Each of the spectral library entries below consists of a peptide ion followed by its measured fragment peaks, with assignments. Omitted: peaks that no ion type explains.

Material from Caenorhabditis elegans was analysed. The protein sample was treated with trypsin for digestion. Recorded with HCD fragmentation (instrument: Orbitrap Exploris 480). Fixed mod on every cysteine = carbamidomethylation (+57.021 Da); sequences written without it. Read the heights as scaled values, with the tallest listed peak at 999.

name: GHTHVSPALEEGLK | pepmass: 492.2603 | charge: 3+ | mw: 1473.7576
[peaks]
129.102 471 = y1-H2O
130.086 266 = y1-NH3
141.101 281 = int. PA-CO
147.112 387 = y1
157.096 118 = int. SP-CO
167.092 176 = a2
169.096 286 = int. PA
185.092 80 = int. SP
187.107 253 = int. VS
195.086 224 = b2
217.099 151 = b4^2
239.114 192 = int. HT
260.194 102 = y2
266.634 324 = b5^2
296.132 160 = b3
301.144 461 = b6-H2O^2
310.149 882 = b6^2
317.218 170 = y3
338.180 86 = int. THV
349.670 153 = b7-H2O^2
358.676 310 = b7^2
394.195 199 = b8^2
405.198 225 = a4
415.183 216 = b4-H2O
425.212 150 = int. THVS
428.250 85 = y4-H2O
428.740 975 = y8^2
433.192 886 = b4
446.258 279 = y4
486.254 140 = parent-H2O^3
504.263 202 = a5
514.250 97 = b5-H2O
532.260 250 = b5
557.293 77 = y5-H2O
575.304 471 = y5
601.284 367 = b6-H2O
619.289 373 = b6
688.384 733 = y6
759.420 688 = y7
856.476 999 = y8
943.509 227 = y9
//
Confidence: high